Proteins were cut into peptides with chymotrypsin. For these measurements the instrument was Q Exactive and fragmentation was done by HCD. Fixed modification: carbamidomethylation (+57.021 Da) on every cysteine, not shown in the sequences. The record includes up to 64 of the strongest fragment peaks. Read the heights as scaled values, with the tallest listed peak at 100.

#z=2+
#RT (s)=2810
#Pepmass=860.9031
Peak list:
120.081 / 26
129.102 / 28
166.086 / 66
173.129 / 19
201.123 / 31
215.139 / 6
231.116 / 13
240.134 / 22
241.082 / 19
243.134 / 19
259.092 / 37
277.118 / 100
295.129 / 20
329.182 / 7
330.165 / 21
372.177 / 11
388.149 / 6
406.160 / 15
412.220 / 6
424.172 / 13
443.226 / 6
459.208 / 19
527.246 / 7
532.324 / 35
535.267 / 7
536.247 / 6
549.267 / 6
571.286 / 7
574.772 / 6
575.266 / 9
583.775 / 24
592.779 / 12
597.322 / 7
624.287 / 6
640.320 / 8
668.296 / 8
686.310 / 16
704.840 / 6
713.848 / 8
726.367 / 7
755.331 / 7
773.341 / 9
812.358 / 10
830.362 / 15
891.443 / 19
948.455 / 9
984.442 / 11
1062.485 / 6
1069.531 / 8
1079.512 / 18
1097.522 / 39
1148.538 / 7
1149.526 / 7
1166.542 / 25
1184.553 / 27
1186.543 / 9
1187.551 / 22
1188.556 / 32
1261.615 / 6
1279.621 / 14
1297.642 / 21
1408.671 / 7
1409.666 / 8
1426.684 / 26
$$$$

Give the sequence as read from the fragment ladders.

Precursor neutral mass is 1719.792 Da (m/z 860.9031, charge state 2+).

Series: y; read from: C-terminus; start: water plus a proton (19.018):
y1 166.086: +147.068 = F
y2 295.129: +129.043 = E
y3 424.172: +129.043 = E
y5 624.287: +200.115 = maybe L/I + S, or T + V; order not shown
y? 891.443: +267.156 = an open gap
y? 948.455: +57.012 = G
What is left from the last y ion to MH+: 772.34 = an open gap

b series, read from the N-terminus, beginning at a proton (1.007):
b? 329.182: +328.175 = an open gap
b? 443.226: +114.044 = N
b? 571.286: +128.060 = Q
b? 686.310: +115.024 = D
b? 773.341: +87.031 = S
b? 830.362: +57.021 = G
b? 984.442: +154.080 = maybe G + P; order not shown
b? 1097.522: +113.080 = L/I
b? 1184.553: +87.031 = S
b? 1297.642: +113.089 = L/I
b? 1426.684: +129.042 = E
Step from the final b ion to the whole peptide (MH+ - H2O): 276.10 = maybe E + F; order not shown

Putting the steps together: (328.175 Da)NQDSG(154.080 Da)LSLEEF. This is not a full sequence. Leu and Ile weigh the same, so both are written L.

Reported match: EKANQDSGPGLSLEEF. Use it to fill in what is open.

Gap 328.175 -> EKA (328.175)
Gap 154.080 -> PG (154.074)
The whole peptide comes to 1719.795 Da, against 1719.792 measured.

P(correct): 99%
Identified fragments: 277.118: y2-H2O, 166.086: y1, 1097.522: b11, 259.092: int EE, 201.123: int LS, 1184.553: b12, 120.081: imm(F), 1426.684: b14, 1166.542: b12-H2O, 583.775: b12-H2O++, 240.134: b2-H2O, 330.165: int SLE, 1297.642: b13, 295.129: y2, 173.129: int LS-CO, 891.443: y8, 459.208: int SLEE, 241.082: int EE-H2O, 243.134: int LE, 1079.512: b11-H2O, 686.310: b6, 830.362: b8, 406.160: y3-H2O, 1279.621: b13-H2O, 424.172: y3, 592.779: b12++, 372.177: int LEE, 984.442: b10, 812.358: b8-H2O, 773.341: b7, 948.455: y9, 713.848: b14++, 640.320: b13-H2O++, 1069.531: a11, 668.296: b6-H2O, 1409.666: b14-NH3, 329.182: b3, 1408.671: b14-H2O, 755.331: b7-H2O, 571.286: b5, 597.322: int PGLSLE, 215.139: int LE-CO, 388.149: int QDSG, 624.287: y5, 443.226: b4, 704.840: b14-H2O++, 549.267: b11++